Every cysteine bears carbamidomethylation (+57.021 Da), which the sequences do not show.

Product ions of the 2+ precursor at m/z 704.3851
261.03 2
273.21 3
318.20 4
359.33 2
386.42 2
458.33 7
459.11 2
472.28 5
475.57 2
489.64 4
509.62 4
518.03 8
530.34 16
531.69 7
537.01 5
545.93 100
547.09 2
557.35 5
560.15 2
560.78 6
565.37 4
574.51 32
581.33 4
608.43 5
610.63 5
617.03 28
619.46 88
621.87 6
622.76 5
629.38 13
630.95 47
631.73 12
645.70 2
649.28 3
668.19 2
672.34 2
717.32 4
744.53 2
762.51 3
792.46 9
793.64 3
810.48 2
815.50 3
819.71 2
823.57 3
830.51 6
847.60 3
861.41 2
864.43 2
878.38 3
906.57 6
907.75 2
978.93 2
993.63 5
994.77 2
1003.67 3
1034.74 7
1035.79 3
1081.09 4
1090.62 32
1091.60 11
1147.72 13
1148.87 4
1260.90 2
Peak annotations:
ion	m/z
y4	530.34
y5 +V	629.38
y6 +Y	792.46
y7 +N	906.57
y8 +S	993.63
y9 +P	1090.62
y9^2	545.93
y10^2 +F	619.46
b3 +GIF	318.20
b8	878.38
b10 +RL	1147.72
b10^2	574.51
b11 +L	1260.90
b11^2	630.95
b8-17	861.41
y6 isotope	793.64
y7 isotope	907.75
y8 isotope	994.77
y9 isotope	1091.60
b10 isotope	1148.87
Best hit: GIFPSNYVRLLE
Posterior probability: 99%
Next best: none
Modified residues: none | Calculated mass: 1406.7558 Da | Error: -0.1 ppm | Intensity explained: 67% | Order not fixed by the main ion series: G1-I2, R9-L10

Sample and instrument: The sample analysed here came from Schizosaccharomyces pombe OY26. Sample conditions: strain: oy26; material: whole cell lysate; extract: in-gel digest with GluC. The digest was prepared with Glu-C. The instrument was LTQ Orbitrap Elite, and the fragmentation method was CID. Fragment m/z values are accurate only to about 0.5.